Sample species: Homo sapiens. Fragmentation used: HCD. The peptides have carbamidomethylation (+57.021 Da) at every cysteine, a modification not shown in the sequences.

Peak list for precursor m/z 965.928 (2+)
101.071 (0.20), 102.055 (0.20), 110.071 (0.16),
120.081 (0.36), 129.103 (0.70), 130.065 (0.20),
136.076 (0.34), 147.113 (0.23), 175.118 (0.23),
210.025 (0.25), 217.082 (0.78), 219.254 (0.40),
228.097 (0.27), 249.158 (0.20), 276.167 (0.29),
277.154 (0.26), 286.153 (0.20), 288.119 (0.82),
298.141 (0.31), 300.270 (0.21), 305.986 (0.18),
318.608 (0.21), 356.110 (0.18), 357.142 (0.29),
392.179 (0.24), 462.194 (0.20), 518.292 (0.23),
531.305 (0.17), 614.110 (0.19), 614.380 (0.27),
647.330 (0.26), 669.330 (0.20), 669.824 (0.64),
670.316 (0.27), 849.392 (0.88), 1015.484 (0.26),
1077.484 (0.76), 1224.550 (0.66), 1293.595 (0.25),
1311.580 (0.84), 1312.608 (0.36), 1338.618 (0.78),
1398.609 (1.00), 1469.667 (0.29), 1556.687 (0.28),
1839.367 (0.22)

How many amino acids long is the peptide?
18 residues in total.

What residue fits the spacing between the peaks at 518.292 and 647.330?
The match is glutamate (E): gap 129.038, residue mass 129.043.

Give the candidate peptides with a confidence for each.
TDASSASSFLDSDELERT
How sure: 99%
Alternatives: n/a

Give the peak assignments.
| m/z | ion |
|---|---|
| 102.055 | y1-H2O |
| 120.081 | immonium F |
| 217.082 | b2 |
| 276.167 | y2 |
| 288.119 | b3 |
| 357.142 | b4-H2O |
| 518.292 | y4 |
| 647.330 | y5 |
| 849.392 | y7 |
| 1077.484 | y9 |
| 1293.595 | y11-H2O |
| 1469.667 | y13 |
| 1556.687 | y14 |

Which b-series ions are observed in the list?
b2 and b3.

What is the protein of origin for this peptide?
RNA-binding protein 39 (RBM39, Q14498), residues 330 to 347.

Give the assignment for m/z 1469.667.
That peak, m/z 1469.667, is y13: the last 13 residues (ASSFLDSDELERT), charge 1+.

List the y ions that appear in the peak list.
y2, y4, y5, y7, y9, y13 and y14.